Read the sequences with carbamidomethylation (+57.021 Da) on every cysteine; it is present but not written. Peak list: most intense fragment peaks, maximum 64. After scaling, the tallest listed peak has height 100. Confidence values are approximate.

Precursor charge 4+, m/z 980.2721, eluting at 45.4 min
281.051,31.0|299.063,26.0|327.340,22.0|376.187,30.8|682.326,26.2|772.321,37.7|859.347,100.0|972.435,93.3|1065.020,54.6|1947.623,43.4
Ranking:
- LDFLQSATGLILALFMIAHMFLVSSILISDEAM[Oxidation]YK: 60%
Measured neutral mass: 3917.059 Da
Fragment annotation: 859.347 (y7+), 972.435 (y8+), 772.321 (y6+), 376.187 (b3+)

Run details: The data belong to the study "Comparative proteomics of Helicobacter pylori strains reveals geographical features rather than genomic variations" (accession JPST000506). Recorded for this sample: organism: Helicobacter pylori. Proteins were subjected to digestion with trypsin.